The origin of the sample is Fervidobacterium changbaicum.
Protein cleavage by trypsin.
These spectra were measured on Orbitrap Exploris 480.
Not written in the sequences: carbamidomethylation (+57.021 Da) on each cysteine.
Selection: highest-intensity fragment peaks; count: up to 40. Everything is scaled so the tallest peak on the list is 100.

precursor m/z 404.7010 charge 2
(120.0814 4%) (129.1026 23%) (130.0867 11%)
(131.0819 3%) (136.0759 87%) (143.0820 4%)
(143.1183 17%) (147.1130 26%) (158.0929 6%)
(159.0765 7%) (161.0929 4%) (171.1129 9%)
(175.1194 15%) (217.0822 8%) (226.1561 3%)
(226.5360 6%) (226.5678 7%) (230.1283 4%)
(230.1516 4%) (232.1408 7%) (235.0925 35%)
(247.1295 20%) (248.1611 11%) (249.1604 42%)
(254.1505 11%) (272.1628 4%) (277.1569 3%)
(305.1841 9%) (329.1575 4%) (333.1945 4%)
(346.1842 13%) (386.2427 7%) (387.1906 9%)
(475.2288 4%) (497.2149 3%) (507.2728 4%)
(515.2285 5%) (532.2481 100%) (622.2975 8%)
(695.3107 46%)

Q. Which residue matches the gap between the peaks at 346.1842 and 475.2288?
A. They sit 129.0446 apart, and that matches glutamate (E) (residue mass 129.0426).

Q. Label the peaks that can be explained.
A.
imm. Y 136.0759
y1-NH3 158.0929
y1 175.1194
y2 232.1408
a2 249.1604
b2 277.1569
y3-NH3 329.1575
y3 346.1842
y4 475.2288
y5 532.2481
y6 695.3107

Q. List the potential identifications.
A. LYGENGR
Confidence in the match: almost certain
Lower-ranked matches: none

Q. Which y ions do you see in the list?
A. y1, y2, y3, y4, y5 and y6.

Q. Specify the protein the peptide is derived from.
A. DUF1722 domain-containing protein (CBS1_05720, A0ABX5QSY3), residues 119 to 125.

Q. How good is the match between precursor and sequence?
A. m/z (calc) = 404.7010; error = -0.1 ppm.

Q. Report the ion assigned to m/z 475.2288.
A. m/z 475.2288 represents y4, namely the last 4 residues (ENGR), charge 1+.